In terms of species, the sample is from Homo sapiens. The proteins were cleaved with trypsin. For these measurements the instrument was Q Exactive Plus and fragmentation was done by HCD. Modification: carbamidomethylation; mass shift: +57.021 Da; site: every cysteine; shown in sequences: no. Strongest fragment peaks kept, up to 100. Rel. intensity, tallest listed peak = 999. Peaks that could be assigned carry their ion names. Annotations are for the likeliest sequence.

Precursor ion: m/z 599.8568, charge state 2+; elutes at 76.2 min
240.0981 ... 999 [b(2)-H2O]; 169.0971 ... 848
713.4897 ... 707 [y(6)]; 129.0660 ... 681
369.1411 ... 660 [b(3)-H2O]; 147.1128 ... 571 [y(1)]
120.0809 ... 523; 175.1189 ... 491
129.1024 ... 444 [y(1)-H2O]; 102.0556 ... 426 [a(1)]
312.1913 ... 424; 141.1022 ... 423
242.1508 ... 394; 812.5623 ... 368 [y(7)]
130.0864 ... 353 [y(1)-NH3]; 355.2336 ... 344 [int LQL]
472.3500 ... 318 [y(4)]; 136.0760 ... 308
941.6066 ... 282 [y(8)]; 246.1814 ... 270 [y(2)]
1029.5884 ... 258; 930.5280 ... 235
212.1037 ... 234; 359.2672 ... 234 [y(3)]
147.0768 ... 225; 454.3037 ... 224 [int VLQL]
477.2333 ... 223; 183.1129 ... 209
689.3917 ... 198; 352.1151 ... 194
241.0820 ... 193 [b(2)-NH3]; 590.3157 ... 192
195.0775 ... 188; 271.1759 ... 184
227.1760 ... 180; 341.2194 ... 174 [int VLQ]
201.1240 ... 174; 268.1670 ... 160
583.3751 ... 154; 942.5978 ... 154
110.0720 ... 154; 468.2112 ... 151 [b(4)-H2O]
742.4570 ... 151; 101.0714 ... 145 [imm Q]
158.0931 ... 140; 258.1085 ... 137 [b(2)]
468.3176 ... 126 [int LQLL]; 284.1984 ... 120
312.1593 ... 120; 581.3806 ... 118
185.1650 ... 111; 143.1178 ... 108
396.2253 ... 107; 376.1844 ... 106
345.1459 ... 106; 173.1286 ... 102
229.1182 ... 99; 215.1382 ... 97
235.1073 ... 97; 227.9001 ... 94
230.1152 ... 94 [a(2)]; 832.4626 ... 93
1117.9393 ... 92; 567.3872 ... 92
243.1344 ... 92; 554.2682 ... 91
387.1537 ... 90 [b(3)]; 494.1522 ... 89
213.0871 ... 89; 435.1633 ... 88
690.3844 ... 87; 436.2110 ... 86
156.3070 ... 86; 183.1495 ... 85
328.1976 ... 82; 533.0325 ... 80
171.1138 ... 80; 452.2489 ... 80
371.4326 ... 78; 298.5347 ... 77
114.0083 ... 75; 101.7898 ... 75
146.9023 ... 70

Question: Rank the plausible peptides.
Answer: EQEVLQLLVK [0.99]

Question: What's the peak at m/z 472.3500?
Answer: Ion y(4) is the peak at m/z 472.3500: the last 4 residues (LLVK), charge 1+.

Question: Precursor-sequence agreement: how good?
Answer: From the calculated m/z, 599.8557, an error of +1.8 ppm follows.

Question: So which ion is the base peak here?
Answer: m/z 240.0981 is assigned as b(2)-H2O, that is, the first 2 residues (EQ), charge 1+ after loss of water.